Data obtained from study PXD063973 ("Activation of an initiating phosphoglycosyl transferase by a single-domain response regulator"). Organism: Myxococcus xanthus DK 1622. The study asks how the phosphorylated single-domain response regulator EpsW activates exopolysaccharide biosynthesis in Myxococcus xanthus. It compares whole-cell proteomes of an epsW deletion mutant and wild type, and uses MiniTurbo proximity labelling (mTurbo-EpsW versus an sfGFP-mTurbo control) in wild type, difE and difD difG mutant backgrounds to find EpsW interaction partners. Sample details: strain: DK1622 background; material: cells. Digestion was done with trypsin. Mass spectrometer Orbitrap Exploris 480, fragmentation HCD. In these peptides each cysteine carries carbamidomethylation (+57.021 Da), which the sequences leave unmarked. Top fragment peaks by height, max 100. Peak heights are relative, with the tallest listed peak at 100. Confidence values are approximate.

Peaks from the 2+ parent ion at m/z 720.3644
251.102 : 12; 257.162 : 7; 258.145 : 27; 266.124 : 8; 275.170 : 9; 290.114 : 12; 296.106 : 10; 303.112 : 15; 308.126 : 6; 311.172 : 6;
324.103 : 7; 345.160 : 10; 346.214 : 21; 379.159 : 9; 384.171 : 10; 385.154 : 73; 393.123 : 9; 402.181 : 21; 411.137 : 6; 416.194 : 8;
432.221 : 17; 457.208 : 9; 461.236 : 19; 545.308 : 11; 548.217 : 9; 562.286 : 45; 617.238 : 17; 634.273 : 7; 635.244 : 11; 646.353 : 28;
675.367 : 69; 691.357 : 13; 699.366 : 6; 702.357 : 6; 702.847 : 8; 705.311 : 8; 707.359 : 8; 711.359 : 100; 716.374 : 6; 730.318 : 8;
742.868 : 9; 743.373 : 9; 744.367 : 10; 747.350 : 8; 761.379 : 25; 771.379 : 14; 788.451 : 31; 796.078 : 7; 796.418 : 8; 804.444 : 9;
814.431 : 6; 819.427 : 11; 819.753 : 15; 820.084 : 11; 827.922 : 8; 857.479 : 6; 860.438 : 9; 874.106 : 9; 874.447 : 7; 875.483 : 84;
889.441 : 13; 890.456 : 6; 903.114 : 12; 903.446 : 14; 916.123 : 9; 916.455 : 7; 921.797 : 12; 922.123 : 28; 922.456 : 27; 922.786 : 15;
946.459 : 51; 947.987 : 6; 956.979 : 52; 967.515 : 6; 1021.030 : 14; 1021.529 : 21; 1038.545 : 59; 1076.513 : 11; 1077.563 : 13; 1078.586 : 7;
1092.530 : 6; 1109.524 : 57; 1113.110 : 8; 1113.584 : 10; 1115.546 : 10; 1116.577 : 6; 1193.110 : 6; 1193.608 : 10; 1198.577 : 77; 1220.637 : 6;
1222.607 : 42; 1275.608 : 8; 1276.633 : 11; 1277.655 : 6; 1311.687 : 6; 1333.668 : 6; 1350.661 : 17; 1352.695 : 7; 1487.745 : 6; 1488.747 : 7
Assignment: QLCYSILTDAQK [very high, 99%]
Chemical formula: C62H102N16O21S | Monoisotopic mass: 1438.7126 Da | Precursor error: +1.1 ppm | Share of listed intensity explained: 44% | Measured neutral mass: 1438.714 Da
Identified fragments: 251.102 int(YS) | 257.162 y_2-H2O | 258.145 y_2-NH3 | 275.170 y_2 | 296.106 int(CY-CO) | 324.103 int(CY) | 384.171 b_3-H2O | 385.154 b_3-NH3 | 402.181 b_3 | 461.236 y_4 | 548.217 b_4-NH3 | 562.286 y_5 | 635.244 b_5-NH3 | 675.367 y_6 | 711.359 prec-H2O++ | 747.350 b_6-H2O | 788.451 y_7 | 857.479 y_8-H2O | 860.438 b_7-H2O | 875.483 y_8 | 1021.529 y_9-NH3 | 1038.545 y_9 | 1076.513 b_9-H2O | 1198.577 y_10 | 1275.608 b_11-H2O
Probably co-isolated: LGSYACALKPGSLAHQLYGQDTIQER [z=4] - 432.221 y_3 | 545.308 y_4 | 646.353 y_5 | 761.379 y_6 | 889.441 y_7 | 946.459 y_8 | 1109.524 y_9 | 1222.607 y_10 | 1350.661 y_11